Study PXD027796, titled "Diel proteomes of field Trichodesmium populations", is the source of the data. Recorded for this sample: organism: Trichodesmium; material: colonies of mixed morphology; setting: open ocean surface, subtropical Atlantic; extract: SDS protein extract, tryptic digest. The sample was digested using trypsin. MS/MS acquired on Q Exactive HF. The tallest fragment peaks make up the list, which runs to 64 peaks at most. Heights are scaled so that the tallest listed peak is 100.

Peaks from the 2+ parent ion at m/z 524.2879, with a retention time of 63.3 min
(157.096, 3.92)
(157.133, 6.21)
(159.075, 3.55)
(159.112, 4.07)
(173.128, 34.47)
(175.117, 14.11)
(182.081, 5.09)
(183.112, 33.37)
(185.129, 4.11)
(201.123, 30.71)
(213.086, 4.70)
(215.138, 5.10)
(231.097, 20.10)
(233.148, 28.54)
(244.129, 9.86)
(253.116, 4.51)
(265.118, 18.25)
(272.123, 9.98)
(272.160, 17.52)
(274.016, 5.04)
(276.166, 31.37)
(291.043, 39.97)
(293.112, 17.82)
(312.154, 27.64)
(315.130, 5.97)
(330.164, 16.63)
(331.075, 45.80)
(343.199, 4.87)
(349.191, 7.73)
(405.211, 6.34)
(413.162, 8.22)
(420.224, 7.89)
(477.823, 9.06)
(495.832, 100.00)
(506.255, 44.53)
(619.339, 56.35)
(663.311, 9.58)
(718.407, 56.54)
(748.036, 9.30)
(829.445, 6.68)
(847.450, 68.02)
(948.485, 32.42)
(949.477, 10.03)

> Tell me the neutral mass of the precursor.
Subtract 1.00728 from the m/z and multiply the result by 2: 1046.561 Da.

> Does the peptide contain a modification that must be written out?
No reportable modification.

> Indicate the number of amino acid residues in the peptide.
9 amino acid residues.

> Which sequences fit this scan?
VTEVLTETR 99%

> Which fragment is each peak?
173.128 → a2
175.117 → y1
183.112 → b2-H2O
201.123 → b2
213.086 → int. TE-H2O
215.138 → int. LT
231.097 → int. TE
276.166 → y2
312.154 → b3-H2O
330.164 → b3
405.211 → y3
506.255 → y4
619.339 → y5
718.407 → y6
829.445 → y7-H2O
847.450 → y7

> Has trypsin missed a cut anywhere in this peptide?
The peptide contains none.